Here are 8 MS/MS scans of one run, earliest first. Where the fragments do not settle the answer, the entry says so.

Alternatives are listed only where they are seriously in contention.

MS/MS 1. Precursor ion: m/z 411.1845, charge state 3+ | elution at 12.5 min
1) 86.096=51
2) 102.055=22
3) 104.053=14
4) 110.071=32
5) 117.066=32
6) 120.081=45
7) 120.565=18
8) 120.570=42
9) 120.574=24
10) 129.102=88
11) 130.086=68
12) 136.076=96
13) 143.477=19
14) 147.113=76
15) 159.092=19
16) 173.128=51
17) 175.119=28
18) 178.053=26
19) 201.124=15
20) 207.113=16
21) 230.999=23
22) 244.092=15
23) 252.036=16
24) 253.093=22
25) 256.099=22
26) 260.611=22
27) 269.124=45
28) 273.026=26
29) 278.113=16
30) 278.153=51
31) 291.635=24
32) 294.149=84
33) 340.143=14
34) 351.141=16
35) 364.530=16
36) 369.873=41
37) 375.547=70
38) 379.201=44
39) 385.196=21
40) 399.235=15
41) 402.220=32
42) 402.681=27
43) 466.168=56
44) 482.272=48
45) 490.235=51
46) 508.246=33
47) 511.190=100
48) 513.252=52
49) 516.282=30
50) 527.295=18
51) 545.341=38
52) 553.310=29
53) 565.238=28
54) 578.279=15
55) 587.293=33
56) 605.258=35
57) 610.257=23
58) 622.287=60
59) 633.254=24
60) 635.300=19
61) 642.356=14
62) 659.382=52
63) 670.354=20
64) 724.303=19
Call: (cam)-SNHDVNETMK - 40%; alternatively SNH(cam)DVNETMK - 25%; alternatively SNHD(cam)VNETMK - 10%; alternatively anything else - 25%
These differ only in where the modification sits.
Precursor neutral mass: 1230.532 Da
Assignments (best match):
1) 86.096=51 "n/a"
2) 102.055=22 "imm(E)"
3) 104.053=14 "imm(M)"
4) 110.071=32 "imm(H)"
5) 117.066=32 "a1+"
6) 120.081=45 "n/a"
7) 120.565=18 "n/a"
8) 120.570=42 "n/a"
9) 120.574=24 "n/a"
10) 129.102=88 "y1-H2O+"
11) 130.086=68 "y1-NH3+"
12) 136.076=96 "n/a"
13) 143.477=19 "n/a"
14) 147.113=76 "y1+"
15) 159.092=19 "n/a"
16) 173.128=51 "n/a"
17) 175.119=28 "n/a"
18) 178.053=26 "n/a"
19) 201.124=15 "n/a"
20) 207.113=16 "n/a"
21) 230.999=23 "n/a"
22) 244.092=15 "n/a"
23) 252.036=16 "n/a"
24) 253.093=22 "n/a"
25) 256.099=22 "b4++"
26) 260.611=22 "n/a"
27) 269.124=45 "n/a"
28) 273.026=26 "n/a"
29) 278.113=16 "n/a"
30) 278.153=51 "y2+"
31) 291.635=24 "n/a"
32) 294.149=84 "n/a"
33) 340.143=14 "n/a"
34) 351.141=16 "n/a"
35) 364.530=16 "n/a"
36) 369.873=41 "n/a"
37) 375.547=70 "n/a"
38) 379.201=44 "y3+"
39) 385.196=21 "n/a"
40) 399.235=15 "n/a"
41) 402.220=32 "n/a"
42) 402.681=27 "n/a"
43) 466.168=56 "n/a"
44) 482.272=48 "n/a"
45) 490.235=51 "y4-H2O+"
46) 508.246=33 "y4+"
47) 511.190=100 "b4+"
48) 513.252=52 "n/a"
49) 516.282=30 "n/a"
50) 527.295=18 "n/a"
51) 545.341=38 "n/a"
52) 553.310=29 "n/a"
53) 565.238=28 "n/a"
54) 578.279=15 "n/a"
55) 587.293=33 "n/a"
56) 605.258=35 "y5-NH3+"
57) 610.257=23 "b5+"
58) 622.287=60 "y5+"
59) 633.254=24 "n/a"
60) 635.300=19 "n/a"
61) 642.356=14 "n/a"
62) 659.382=52 "n/a"
63) 670.354=20 "n/a"
64) 724.303=19 "b6+"

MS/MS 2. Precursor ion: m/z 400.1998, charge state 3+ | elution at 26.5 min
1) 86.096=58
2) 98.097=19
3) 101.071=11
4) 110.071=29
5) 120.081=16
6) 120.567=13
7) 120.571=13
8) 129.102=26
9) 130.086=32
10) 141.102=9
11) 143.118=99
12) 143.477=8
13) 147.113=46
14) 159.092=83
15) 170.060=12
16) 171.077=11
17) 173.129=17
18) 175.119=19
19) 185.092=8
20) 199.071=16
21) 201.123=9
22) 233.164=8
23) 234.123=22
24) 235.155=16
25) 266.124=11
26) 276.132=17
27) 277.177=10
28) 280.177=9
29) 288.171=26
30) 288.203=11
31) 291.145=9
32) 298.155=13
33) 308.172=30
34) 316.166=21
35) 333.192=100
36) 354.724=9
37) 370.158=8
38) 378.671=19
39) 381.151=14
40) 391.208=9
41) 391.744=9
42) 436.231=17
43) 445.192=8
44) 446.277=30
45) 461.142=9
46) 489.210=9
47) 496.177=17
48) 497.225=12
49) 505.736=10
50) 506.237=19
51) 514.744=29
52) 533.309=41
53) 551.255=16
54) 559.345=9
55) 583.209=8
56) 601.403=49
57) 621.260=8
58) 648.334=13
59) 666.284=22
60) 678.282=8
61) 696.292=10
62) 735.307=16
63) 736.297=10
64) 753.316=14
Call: (cam)-IHQDDSLWK - 80%; alternatively IH(cam)QDDSLWK - 5%; alternatively anything else - 15%
These differ only in where the modification sits.
Organism: Caenorhabditis elegans; Precursor neutral mass: 1197.578 Da
Assignments (best match):
1) 86.096=58 "imm(L/I)"
2) 98.097=19 "n/a"
3) 101.071=11 "imm(Q)"
4) 110.071=29 "imm(H)"
5) 120.081=16 "n/a"
6) 120.567=13 "n/a"
7) 120.571=13 "n/a"
8) 129.102=26 "y1-H2O+"
9) 130.086=32 "y1-NH3+"
10) 141.102=9 "n/a"
11) 143.118=99 "a1+"
12) 143.477=8 "n/a"
13) 147.113=46 "y1+"
14) 159.092=83 "imm(W)"
15) 170.060=12 "n/a"
16) 171.077=11 "n/a"
17) 173.129=17 "internal SL-CO"
18) 175.119=19 "n/a"
19) 185.092=8 "n/a"
20) 199.071=16 "n/a"
21) 201.123=9 "internal SL"
22) 233.164=8 "n/a"
23) 234.123=22 "n/a"
24) 235.155=16 "n/a"
25) 266.124=11 "internal HQ"
26) 276.132=17 "b4++"
27) 277.177=10 "n/a"
28) 280.177=9 "a2+"
29) 288.171=26 "n/a"
30) 288.203=11 "n/a"
31) 291.145=9 "n/a"
32) 298.155=13 "n/a"
33) 308.172=30 "b2+"
34) 316.166=21 "y2-NH3+"
35) 333.192=100 "y2+"
36) 354.724=9 "n/a"
37) 370.158=8 "n/a"
38) 378.671=19 "n/a"
39) 381.151=14 "internal HQD"
40) 391.208=9 "n/a"
41) 391.744=9 "n/a"
42) 436.231=17 "b3+"
43) 445.192=8 "n/a"
44) 446.277=30 "y3+"
45) 461.142=9 "n/a"
46) 489.210=9 "n/a"
47) 496.177=17 "internal HQDD"
48) 497.225=12 "n/a"
49) 505.736=10 "y8-H2O++"
50) 506.237=19 "n/a"
51) 514.744=29 "y8++"
52) 533.309=41 "y4+"
53) 551.255=16 "b4+"
54) 559.345=9 "n/a"
55) 583.209=8 "n/a"
56) 601.403=49 "n/a"
57) 621.260=8 "n/a"
58) 648.334=13 "y5+"
59) 666.284=22 "b5+"
60) 678.282=8 "n/a"
61) 696.292=10 "n/a"
62) 735.307=16 "b6-H2O+"
63) 736.297=10 "n/a"
64) 753.316=14 "b6+"

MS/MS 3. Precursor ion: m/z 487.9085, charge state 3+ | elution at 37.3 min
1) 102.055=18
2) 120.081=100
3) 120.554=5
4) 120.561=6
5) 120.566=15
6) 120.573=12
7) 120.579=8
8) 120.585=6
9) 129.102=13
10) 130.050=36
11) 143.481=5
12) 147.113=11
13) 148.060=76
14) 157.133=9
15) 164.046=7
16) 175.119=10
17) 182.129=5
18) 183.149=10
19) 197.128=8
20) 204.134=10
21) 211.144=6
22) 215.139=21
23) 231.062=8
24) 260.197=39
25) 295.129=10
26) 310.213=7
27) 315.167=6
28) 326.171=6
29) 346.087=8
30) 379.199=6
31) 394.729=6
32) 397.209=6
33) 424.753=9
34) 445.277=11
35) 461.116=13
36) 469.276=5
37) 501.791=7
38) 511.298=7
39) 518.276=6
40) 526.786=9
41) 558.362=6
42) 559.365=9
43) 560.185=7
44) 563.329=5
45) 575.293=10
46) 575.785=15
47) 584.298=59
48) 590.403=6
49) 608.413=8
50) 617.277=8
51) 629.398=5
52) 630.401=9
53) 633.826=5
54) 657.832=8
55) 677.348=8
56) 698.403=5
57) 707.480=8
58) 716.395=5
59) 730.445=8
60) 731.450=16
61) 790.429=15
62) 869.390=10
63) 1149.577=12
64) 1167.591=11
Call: not identified
Precursor neutral mass: 1460.704 Da

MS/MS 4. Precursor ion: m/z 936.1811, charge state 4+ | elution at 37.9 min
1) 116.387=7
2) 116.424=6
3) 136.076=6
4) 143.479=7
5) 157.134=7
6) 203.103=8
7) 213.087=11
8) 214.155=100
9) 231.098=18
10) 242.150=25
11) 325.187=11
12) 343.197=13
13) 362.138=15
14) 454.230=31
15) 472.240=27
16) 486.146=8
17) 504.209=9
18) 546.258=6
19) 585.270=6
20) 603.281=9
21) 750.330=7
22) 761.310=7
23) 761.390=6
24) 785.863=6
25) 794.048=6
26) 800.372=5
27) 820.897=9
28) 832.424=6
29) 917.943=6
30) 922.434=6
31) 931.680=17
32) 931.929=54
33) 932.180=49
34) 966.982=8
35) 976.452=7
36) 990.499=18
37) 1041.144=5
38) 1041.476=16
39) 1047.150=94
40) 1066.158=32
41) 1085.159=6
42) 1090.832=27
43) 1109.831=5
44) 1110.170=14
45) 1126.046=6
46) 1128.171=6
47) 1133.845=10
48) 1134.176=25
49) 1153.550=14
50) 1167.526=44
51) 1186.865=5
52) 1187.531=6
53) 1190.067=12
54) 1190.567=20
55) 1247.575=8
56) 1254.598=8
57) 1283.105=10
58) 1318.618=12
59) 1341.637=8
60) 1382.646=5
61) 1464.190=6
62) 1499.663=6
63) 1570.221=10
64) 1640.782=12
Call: (cam)-ALTEMPDYQAADERPNNQPTTSTYGTANTENRK - 70%; alternatively anything else - 30%
Precursor neutral mass: 3740.695 Da
Assignments:
1) 116.387=7 "n/a"
2) 116.424=6 "n/a"
3) 136.076=6 "imm(Y)"
4) 143.479=7 "n/a"
5) 157.134=7 "n/a"
6) 203.103=8 "internal TT"
7) 213.087=11 "internal PD"
8) 214.155=100 "a2+"
9) 231.098=18 "internal TE"
10) 242.150=25 "b2+"
11) 325.187=11 "b3-H2O+"
12) 343.197=13 "b3+"
13) 362.138=15 "internal TEM"
14) 454.230=31 "b4-H2O+"
15) 472.240=27 "b4+"
16) 486.146=8 "n/a"
17) 504.209=9 "internal PDYQ"
18) 546.258=6 "n/a"
19) 585.270=6 "b5-H2O+"
20) 603.281=9 "b5+"
21) 750.330=7 "n/a"
22) 761.310=7 "n/a"
23) 761.390=6 "y6+"
24) 785.863=6 "n/a"
25) 794.048=6 "n/a"
26) 800.372=5 "n/a"
27) 820.897=9 "y15++"
28) 832.424=6 "y7+"
29) 917.943=6 "n/a"
30) 922.434=6 "n/a"
31) 931.680=17 "parent-H2O++++"
32) 931.929=54 "parent-NH3++++"
33) 932.180=49 "parent-NH3++++ 13C"
34) 966.982=8 "n/a"
35) 976.452=7 "y26+++"
36) 990.499=18 "y9+"
37) 1041.144=5 "n/a"
38) 1041.476=16 "n/a"
39) 1047.150=94 "y28+++"
40) 1066.158=32 "n/a"
41) 1085.159=6 "n/a"
42) 1090.832=27 "y29+++"
43) 1109.831=5 "n/a"
44) 1110.170=14 "n/a"
45) 1126.046=6 "n/a"
46) 1128.171=6 "n/a"
47) 1133.845=10 "y30+++"
48) 1134.176=25 "y30+++ 13C"
49) 1153.550=14 "y10+"
50) 1167.526=44 "y31+++"
51) 1186.865=5 "n/a"
52) 1187.531=6 "n/a"
53) 1190.067=12 "y21++"
54) 1190.567=20 "y21++ 13C"
55) 1247.575=8 "y22++"
56) 1254.598=8 "y11+"
57) 1283.105=10 "y23++"
58) 1318.618=12 "y24++"
59) 1341.637=8 "y12+"
60) 1382.646=5 "y25++"
61) 1464.190=6 "y26++"
62) 1499.663=6 "n/a"
63) 1570.221=10 "y28++"
64) 1640.782=12 "y15+"

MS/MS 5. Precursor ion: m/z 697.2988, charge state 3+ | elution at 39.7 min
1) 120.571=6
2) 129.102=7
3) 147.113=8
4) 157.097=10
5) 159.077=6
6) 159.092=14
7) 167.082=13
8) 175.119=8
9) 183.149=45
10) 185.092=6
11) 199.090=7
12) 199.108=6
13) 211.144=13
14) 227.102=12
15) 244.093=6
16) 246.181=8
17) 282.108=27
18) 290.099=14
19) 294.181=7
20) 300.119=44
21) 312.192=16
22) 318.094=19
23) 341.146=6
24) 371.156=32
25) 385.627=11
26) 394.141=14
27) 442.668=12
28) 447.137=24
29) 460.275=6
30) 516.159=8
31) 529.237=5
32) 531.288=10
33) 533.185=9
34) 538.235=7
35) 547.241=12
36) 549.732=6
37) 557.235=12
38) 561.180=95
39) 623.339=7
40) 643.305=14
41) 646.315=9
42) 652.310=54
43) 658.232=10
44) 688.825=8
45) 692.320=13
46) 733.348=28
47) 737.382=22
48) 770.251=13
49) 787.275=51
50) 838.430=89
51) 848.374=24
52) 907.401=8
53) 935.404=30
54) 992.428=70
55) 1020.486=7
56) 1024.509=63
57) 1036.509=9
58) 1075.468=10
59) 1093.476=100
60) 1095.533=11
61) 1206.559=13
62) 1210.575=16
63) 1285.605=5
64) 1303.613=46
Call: (+26)-C(cam)MENPEPITGSDSDENLR - 80%; alternatively anything else - 20%
Precursor neutral mass: 2088.875 Da
Assignments:
1) 120.571=6 "n/a"
2) 129.102=7 "n/a"
3) 147.113=8 "n/a"
4) 157.097=10 "n/a"
5) 159.077=6 "internal TG"
6) 159.092=14 "n/a"
7) 167.082=13 "n/a"
8) 175.119=8 "y1+"
9) 183.149=45 "internal PI-CO"
10) 185.092=6 "n/a"
11) 199.090=7 "n/a"
12) 199.108=6 "internal PE-CO"
13) 211.144=13 "internal PI"
14) 227.102=12 "internal PE"
15) 244.093=6 "internal EN"
16) 246.181=8 "n/a"
17) 282.108=27 "n/a"
18) 290.099=14 "a2+"
19) 294.181=7 "internal PIT-H2O"
20) 300.119=44 "n/a"
21) 312.192=16 "internal PIT"
22) 318.094=19 "b2+"
23) 341.146=6 "internal ENP"
24) 371.156=32 "n/a"
25) 385.627=11 "n/a"
26) 394.141=14 "n/a"
27) 442.668=12 "n/a"
28) 447.137=24 "b3+"
29) 460.275=6 "n/a"
30) 516.159=8 "n/a"
31) 529.237=5 "n/a"
32) 531.288=10 "y4+"
33) 533.185=9 "a4+"
34) 538.235=7 "y10-H2O++"
35) 547.241=12 "y10++"
36) 549.732=6 "n/a"
37) 557.235=12 "n/a"
38) 561.180=95 "b4+"
39) 623.339=7 "n/a"
40) 643.305=14 "y12-H2O++"
41) 646.315=9 "y5+"
42) 652.310=54 "y12++"
43) 658.232=10 "b5+"
44) 688.825=8 "n/a"
45) 692.320=13 "n/a"
46) 733.348=28 "y6+"
47) 737.382=22 "n/a"
48) 770.251=13 "b6-NH3+"
49) 787.275=51 "b6+"
50) 838.430=89 "n/a"
51) 848.374=24 "y7+"
52) 907.401=8 "n/a"
53) 935.404=30 "y8+"
54) 992.428=70 "y9+"
55) 1020.486=7 "n/a"
56) 1024.509=63 "n/a"
57) 1036.509=9 "n/a"
58) 1075.468=10 "y10-H2O+"
59) 1093.476=100 "y10+"
60) 1095.533=11 "n/a"
61) 1206.559=13 "y11+"
62) 1210.575=16 "n/a"
63) 1285.605=5 "y12-H2O+"
64) 1303.613=46 "y12+"

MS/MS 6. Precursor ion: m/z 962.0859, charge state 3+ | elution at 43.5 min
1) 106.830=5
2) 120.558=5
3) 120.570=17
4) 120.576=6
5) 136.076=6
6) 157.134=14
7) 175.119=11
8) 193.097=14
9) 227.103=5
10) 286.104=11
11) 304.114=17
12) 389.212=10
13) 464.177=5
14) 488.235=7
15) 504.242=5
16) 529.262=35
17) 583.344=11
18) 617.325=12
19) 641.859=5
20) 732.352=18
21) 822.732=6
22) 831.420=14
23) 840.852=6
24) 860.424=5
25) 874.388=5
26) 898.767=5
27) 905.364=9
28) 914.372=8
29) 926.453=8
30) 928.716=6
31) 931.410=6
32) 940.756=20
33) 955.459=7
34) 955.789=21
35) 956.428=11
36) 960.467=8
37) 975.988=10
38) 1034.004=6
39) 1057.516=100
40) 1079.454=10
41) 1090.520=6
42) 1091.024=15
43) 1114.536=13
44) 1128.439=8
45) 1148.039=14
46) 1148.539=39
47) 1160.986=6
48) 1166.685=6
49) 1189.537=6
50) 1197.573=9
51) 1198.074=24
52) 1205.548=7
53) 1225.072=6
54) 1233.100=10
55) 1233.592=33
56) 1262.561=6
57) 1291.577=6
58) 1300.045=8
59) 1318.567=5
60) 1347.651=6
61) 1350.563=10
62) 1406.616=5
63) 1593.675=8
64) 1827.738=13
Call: ALTSDDD(cam)RPYADTDSM(ox)PEVDLDVDR - 25%; alternatively ALTSDD(cam)DRPYADTDSM(ox)PEVDLDVDR - 20%; alternatively ALTSDDDRPYAD(cam)TDSM(ox)PEVDLDVDR - 20%; alternatively anything else - 35%
These differ only in where the modification sits.
Precursor neutral mass: 2883.236 Da
Assignments (best match):
1) 106.830=5 "n/a"
2) 120.558=5 "n/a"
3) 120.570=17 "n/a"
4) 120.576=6 "n/a"
5) 136.076=6 "imm(Y)"
6) 157.134=14 "a2+"
7) 175.119=11 "y1+"
8) 193.097=14 "n/a"
9) 227.103=5 "internal PE"
10) 286.104=11 "internal TSD-H2O"
11) 304.114=17 "internal TSD"
12) 389.212=10 "y3+"
13) 464.177=5 "n/a"
14) 488.235=7 "b5+"
15) 504.242=5 "y4+"
16) 529.262=35 "y9++"
17) 583.344=11 "n/a"
18) 617.325=12 "y5+"
19) 641.859=5 "n/a"
20) 732.352=18 "y6+"
21) 822.732=6 "n/a"
22) 831.420=14 "y7+"
23) 840.852=6 "b15++"
24) 860.424=5 "n/a"
25) 874.388=5 "n/a"
26) 898.767=5 "n/a"
27) 905.364=9 "b16-H2O++"
28) 914.372=8 "b16++"
29) 926.453=8 "n/a"
30) 928.716=6 "n/a"
31) 931.410=6 "b8+"
32) 940.756=20 "parent-CH4SO+++"
33) 955.459=7 "n/a"
34) 955.789=21 "n/a"
35) 956.428=11 "n/a"
36) 960.467=8 "y8+"
37) 975.988=10 "n/a"
38) 1034.004=6 "n/a"
39) 1057.516=100 "y9+"
40) 1079.454=10 "n/a"
41) 1090.520=6 "n/a"
42) 1091.024=15 "n/a"
43) 1114.536=13 "n/a"
44) 1128.439=8 "n/a"
45) 1148.039=14 "n/a"
46) 1148.539=39 "n/a"
47) 1160.986=6 "n/a"
48) 1166.685=6 "n/a"
49) 1189.537=6 "n/a"
50) 1197.573=9 "n/a"
51) 1198.074=24 "n/a"
52) 1205.548=7 "n/a"
53) 1225.072=6 "n/a"
54) 1233.100=10 "n/a"
55) 1233.592=33 "n/a"
56) 1262.561=6 "b11+"
57) 1291.577=6 "y11+"
58) 1300.045=8 "y22++"
59) 1318.567=5 "y23-CH4SO++"
60) 1347.651=6 "n/a"
61) 1350.563=10 "y23++"
62) 1406.616=5 "y12+"
63) 1593.675=8 "b14+"
64) 1827.738=13 "b16+"

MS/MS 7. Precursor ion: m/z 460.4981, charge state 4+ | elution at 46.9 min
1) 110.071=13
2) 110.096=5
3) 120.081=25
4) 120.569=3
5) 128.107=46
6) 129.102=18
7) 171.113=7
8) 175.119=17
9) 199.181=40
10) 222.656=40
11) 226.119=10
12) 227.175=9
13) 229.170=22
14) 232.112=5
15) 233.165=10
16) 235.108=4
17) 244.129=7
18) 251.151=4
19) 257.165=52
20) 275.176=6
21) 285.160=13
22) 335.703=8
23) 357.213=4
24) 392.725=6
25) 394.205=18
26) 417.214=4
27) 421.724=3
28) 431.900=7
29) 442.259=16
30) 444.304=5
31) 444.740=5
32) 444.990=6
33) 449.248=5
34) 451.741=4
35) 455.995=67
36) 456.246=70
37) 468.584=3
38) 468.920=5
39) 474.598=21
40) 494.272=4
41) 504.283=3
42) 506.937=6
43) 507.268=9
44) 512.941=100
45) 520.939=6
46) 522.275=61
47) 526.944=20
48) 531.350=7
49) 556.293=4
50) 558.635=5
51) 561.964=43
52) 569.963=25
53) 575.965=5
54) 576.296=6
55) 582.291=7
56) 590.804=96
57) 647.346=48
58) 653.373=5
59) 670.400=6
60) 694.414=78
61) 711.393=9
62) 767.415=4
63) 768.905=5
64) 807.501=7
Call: (ac)-LFDKIHC(cam)VNPEIRR - 75%; alternatively anything else - 25%
Precursor neutral mass: 1837.963 Da
Assignments:
1) 110.071=13 "imm(H)"
2) 110.096=5 "n/a"
3) 120.081=25 "imm(F)"
4) 120.569=3 "n/a"
5) 128.107=46 "a1+"
6) 129.102=18 "n/a"
7) 171.113=7 "n/a"
8) 175.119=17 "y1+"
9) 199.181=40 "n/a"
10) 222.656=40 "y3++"
11) 226.119=10 "n/a"
12) 227.175=9 "n/a"
13) 229.170=22 "n/a"
14) 232.112=5 "n/a"
15) 233.165=10 "n/a"
16) 235.108=4 "n/a"
17) 244.129=7 "internal DK"
18) 251.151=4 "internal IH"
19) 257.165=52 "n/a"
20) 275.176=6 "a2+"
21) 285.160=13 "b2-H2O+"
22) 335.703=8 "y5++"
23) 357.213=4 "internal DKI"
24) 392.725=6 "y6++"
25) 394.205=18 "y9+++"
26) 417.214=4 "n/a"
27) 421.724=3 "y13++++"
28) 431.900=7 "y10+++"
29) 442.259=16 "y7++"
30) 444.304=5 "y3+"
31) 444.740=5 "n/a"
32) 444.990=6 "n/a"
33) 449.248=5 "n/a"
34) 451.741=4 "n/a"
35) 455.995=67 "parent-H2O++++"
36) 456.246=70 "parent-NH3++++"
37) 468.584=3 "n/a"
38) 468.920=5 "n/a"
39) 474.598=21 "y11+++"
40) 494.272=4 "internal DKIH"
41) 504.283=3 "internal FDKI"
42) 506.937=6 "n/a"
43) 507.268=9 "n/a"
44) 512.941=100 "y12+++"
45) 520.939=6 "n/a"
46) 522.275=61 "y8++"
47) 526.944=20 "n/a"
48) 531.350=7 "n/a"
49) 556.293=4 "n/a"
50) 558.635=5 "n/a"
51) 561.964=43 "y13+++"
52) 569.963=25 "n/a"
53) 575.965=5 "n/a"
54) 576.296=6 "n/a"
55) 582.291=7 "y9-NH3++"
56) 590.804=96 "y9++"
57) 647.346=48 "y10++"
58) 653.373=5 "y5-NH3+"
59) 670.400=6 "y5+"
60) 694.414=78 "n/a"
61) 711.393=9 "y11++"
62) 767.415=4 "y6-NH3+"
63) 768.905=5 "y12++"
64) 807.501=7 "n/a"

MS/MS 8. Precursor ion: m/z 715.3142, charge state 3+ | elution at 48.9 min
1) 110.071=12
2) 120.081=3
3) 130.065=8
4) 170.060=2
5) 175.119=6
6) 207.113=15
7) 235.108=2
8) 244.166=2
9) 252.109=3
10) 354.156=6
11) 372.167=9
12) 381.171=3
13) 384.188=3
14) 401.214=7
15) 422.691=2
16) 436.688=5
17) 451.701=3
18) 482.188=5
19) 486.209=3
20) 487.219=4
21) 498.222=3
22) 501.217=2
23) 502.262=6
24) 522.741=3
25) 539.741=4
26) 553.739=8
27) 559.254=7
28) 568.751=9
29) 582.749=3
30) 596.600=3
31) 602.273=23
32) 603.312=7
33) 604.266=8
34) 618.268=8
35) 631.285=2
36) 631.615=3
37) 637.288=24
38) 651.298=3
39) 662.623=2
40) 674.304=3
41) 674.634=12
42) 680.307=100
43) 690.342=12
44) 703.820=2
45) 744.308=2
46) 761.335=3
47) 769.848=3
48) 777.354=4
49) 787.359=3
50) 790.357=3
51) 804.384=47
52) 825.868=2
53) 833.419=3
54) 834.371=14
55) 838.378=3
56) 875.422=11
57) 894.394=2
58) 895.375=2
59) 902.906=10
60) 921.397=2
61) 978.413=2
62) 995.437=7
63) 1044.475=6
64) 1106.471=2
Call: SFHNFFDM(cam)WANSTTPER - 70%; alternatively SFHNFFD(cam)MWANSTTPER - 5%; alternatively anything else - 25%
These differ only in where the modification sits.
Precursor neutral mass: 2142.921 Da
Assignments (best match):
1) 110.071=12 "imm(H)"
2) 120.081=3 "imm(F)"
3) 130.065=8 "n/a"
4) 170.060=2 "n/a"
5) 175.119=6 "y1+"
6) 207.113=15 "a2+"
7) 235.108=2 "b2+"
8) 244.166=2 "n/a"
9) 252.109=3 "n/a"
10) 354.156=6 "b3-H2O+"
11) 372.167=9 "b3+"
12) 381.171=3 "n/a"
13) 384.188=3 "y3-NH3+"
14) 401.214=7 "y3+"
15) 422.691=2 "n/a"
16) 436.688=5 "n/a"
17) 451.701=3 "n/a"
18) 482.188=5 "n/a"
19) 486.209=3 "b4+"
20) 487.219=4 "n/a"
21) 498.222=3 "n/a"
22) 501.217=2 "n/a"
23) 502.262=6 "y4+"
24) 522.741=3 "y9-NH3++"
25) 539.741=4 "n/a"
26) 553.739=8 "n/a"
27) 559.254=7 "n/a"
28) 568.751=9 "n/a"
29) 582.749=3 "n/a"
30) 596.600=3 "n/a"
31) 602.273=23 "n/a"
32) 603.312=7 "y5+"
33) 604.266=8 "n/a"
34) 618.268=8 "n/a"
35) 631.285=2 "n/a"
36) 631.615=3 "n/a"
37) 637.288=24 "n/a"
38) 651.298=3 "n/a"
39) 662.623=2 "n/a"
40) 674.304=3 "n/a"
41) 674.634=12 "n/a"
42) 680.307=100 "n/a"
43) 690.342=12 "y6+"
44) 703.820=2 "n/a"
45) 744.308=2 "n/a"
46) 761.335=3 "n/a"
47) 769.848=3 "n/a"
48) 777.354=4 "n/a"
49) 787.359=3 "y7-NH3+"
50) 790.357=3 "n/a"
51) 804.384=47 "y7+"
52) 825.868=2 "n/a"
53) 833.419=3 "n/a"
54) 834.371=14 "n/a"
55) 838.378=3 "n/a"
56) 875.422=11 "y8+"
57) 894.394=2 "n/a"
58) 895.375=2 "b7+"
59) 902.906=10 "n/a"
60) 921.397=2 "n/a"
61) 978.413=2 "n/a"
62) 995.437=7 "n/a"
63) 1044.475=6 "y9-NH3+"
64) 1106.471=2 "n/a"

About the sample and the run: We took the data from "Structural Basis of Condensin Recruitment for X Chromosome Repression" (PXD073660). The sample analysed here came from Caenorhabditis elegans. Sample details: treatment: BS3 cross-linking; dose: 0.5 mM BS3; extract: in-gel trypsin digest of cross-linked bands. Proteolytic enzyme: trypsin. The instrument used was Orbitrap Ascend.